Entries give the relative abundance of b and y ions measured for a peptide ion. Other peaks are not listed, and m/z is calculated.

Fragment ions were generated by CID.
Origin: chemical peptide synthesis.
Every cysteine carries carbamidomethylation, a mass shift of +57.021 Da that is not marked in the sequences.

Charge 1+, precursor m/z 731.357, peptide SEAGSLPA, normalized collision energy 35
288.119 = 1 "b3" / 300.192 = 2 "y3" / 345.140 = 1 "b4" / 515.282 = 6 "y6" / 545.257 = 100 "b6" / 642.309 = 2 "b7"

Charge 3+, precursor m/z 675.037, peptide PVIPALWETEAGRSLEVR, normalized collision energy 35
197.128 = 2 "b2" / 274.187 = 2 "y2" / 310.213 = 5 "b3" / 716.863 = 3 "y12²⁺" / 773.405 = 1 "y13²⁺" / 808.923 = 2 "y14²⁺" /
857.450 = 100 "y15²⁺" / 875.462 = 2 "b16²⁺" / 913.992 = 33 "y16²⁺" / 963.526 = 4 "y17²⁺"

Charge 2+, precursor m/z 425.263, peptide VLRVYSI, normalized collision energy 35
132.102 = 19 "y1" / 213.160 = 17 "b2" / 219.134 = 61 "y2" / 234.668 = 5 "b4²⁺" / 316.200 = 4 "b5²⁺" / 359.716 = 26 "b6²⁺" /
369.261 = 24 "b3" / 375.729 = 1 "y6²⁺" / 382.197 = 13 "y3" / 468.329 = 19 "b4" / 481.266 = 8 "y4" / 631.393 = 100 "b5" /
637.367 = 60 "y5" / 718.425 = 96 "b6" / 750.451 = 9 "y6"

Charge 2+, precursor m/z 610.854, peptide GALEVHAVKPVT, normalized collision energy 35
242.150 = 7 "b3" / 307.697 = 8 "y6²⁺" / 316.187 = 40 "y3" / 371.193 = 12 "b4" / 376.227 = 7 "y7²⁺" / 425.761 = 15 "y8²⁺" /
444.282 = 45 "y4" / 453.264 = 2 "b9²⁺" / 470.261 = 9 "b5" / 490.282 = 7 "y9²⁺" / 501.790 = 11 "b10²⁺" / 543.350 = 22 "y5" /
546.824 = 19 "y10²⁺" / 551.324 = 65 "b11²⁺" / 582.343 = 7 "y11²⁺" / 614.387 = 2 "y6" / 678.357 = 33 "b7" / 751.446 = 54 "y7" /
777.425 = 100 "b8" / 850.515 = 17 "y8" / 905.520 = 43 "b9" / 979.557 = 4 "y9"

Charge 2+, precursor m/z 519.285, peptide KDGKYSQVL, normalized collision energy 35
231.170 = 9 "y2" / 244.129 = 6 "b2" / 296.658 = 2 "b5²⁺" / 301.151 = 3 "b3" / 340.174 = 3 "b6²⁺" / 359.229 = 2 "y3" /
369.213 = 1 "y6²⁺" / 397.724 = 1 "y7²⁺" / 404.203 = 8 "b7²⁺" / 429.246 = 10 "b4" / 446.261 = 5 "y4" / 453.738 = 100 "b8²⁺" /
455.237 = 6 "y8²⁺" / 592.309 = 9 "b5" / 609.324 = 4 "y5" / 679.341 = 7 "b6" / 737.419 = 1 "y6" / 794.441 = 19 "y7" /
807.400 = 21 "b7" / 906.468 = 8 "b8" / 909.468 = 64 "y8"

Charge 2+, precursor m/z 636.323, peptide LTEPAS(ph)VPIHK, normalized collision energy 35
215.139 = 6 "b2" / 284.172 = 7 "y2" / 344.182 = 12 "b3" / 380.691 = 1 "y6²⁺" / 397.256 = 4 "y3" / 416.210 = 22 "y7²⁺" /
441.234 = 1 "b4" / 464.736 = 58 "y8²⁺" / 494.309 = 100 "y4" / 512.271 = 9 "b5" / 529.258 = 17 "y9²⁺" / 563.271 = 8 "b10²⁺" /
579.781 = 20 "y10²⁺" / 593.377 = 19 "y5" / 679.270 = 1 "b6" / 760.375 = 14 "y6" / 778.338 = 8 "b7" / 831.412 = 27 "y7" /
928.465 = 88 "y8" / 988.475 = 2 "b9" / 1057.508 = 3 "y9" / 1125.534 = 8 "b10"

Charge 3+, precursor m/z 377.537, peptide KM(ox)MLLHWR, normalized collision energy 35
175.119 = 23 "y1" / 249.632 = 61 "y3²⁺" / 260.635 = 6 "b4²⁺" / 276.138 = 10 "b2" / 306.174 = 16 "y4²⁺" / 317.177 = 6 "b5²⁺" /
361.198 = 100 "y2" / 362.716 = 48 "y5²⁺" / 385.706 = 6 "b6²⁺" / 407.178 = 10 "b3" / 428.237 = 26 "y6²⁺" / 478.746 = 16 "b7²⁺" /
498.257 = 65 "y3" / 501.754 = 71 "y7²⁺" / 520.262 = 23 "b4" / 611.341 = 13 "y4" / 633.346 = 16 "b5" / 724.425 = 6 "y5"

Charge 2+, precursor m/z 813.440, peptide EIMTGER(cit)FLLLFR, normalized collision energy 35
322.187 = 46 "y2" / 374.174 = 3 "b3" / 435.271 = 75 "y3" / 475.222 = 7 "b4" / 532.244 = 4 "b5" / 548.355 = 100 "y4" /
626.856 = 30 "y10²⁺" / 661.286 = 41 "b6" / 692.376 = 71 "y11²⁺" / 726.384 = 31 "b12²⁺" / 748.918 = 10 "y12²⁺" / 808.508 = 22 "y6" /
818.371 = 3 "b7" / 965.440 = 23 "b8" / 1078.524 = 22 "b9" / 1094.636 = 15 "y8" / 1151.657 = 37 "y9" / 1191.608 = 44 "b10" /
1252.705 = 42 "y10" / 1304.692 = 36 "b11" / 1383.745 = 9 "y11" / 1451.760 = 15 "b12"

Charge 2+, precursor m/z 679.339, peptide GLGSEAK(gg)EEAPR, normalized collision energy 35
228.134 = 1 "b3" / 272.172 = 75 "y2" / 315.166 = 3 "b4" / 343.209 = 62 "y3" / 422.220 = 3 "y6²⁺" / 443.717 = 2 "b8²⁺" /
444.209 = 5 "b5" / 457.738 = 10 "y7²⁺" / 472.251 = 47 "y4" / 515.246 = 6 "b6" / 522.259 = 4 "y8²⁺" / 565.775 = 28 "y9²⁺" /
594.286 = 100 "y10²⁺" / 601.294 = 93 "y5" / 650.828 = 21 "y11²⁺" / 757.384 = 43 "b7" / 843.432 = 71 "y6" / 886.427 = 24 "b8" /
914.469 = 76 "y7" / 1015.469 = 44 "b9" / 1043.512 = 27 "y8" / 1086.506 = 68 "b10" / 1130.544 = 4 "y9" / 1183.559 = 4 "b11" /
1187.565 = 11 "y10"

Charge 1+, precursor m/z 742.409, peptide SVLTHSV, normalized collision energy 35
300.192 = 24 "b3" / 342.177 = 27 "y3" / 401.239 = 2 "b4" / 443.225 = 24 "y4" / 538.298 = 59 "b5" / 556.309 = 29 "y5" /
625.330 = 100 "b6" / 655.377 = 2 "y6"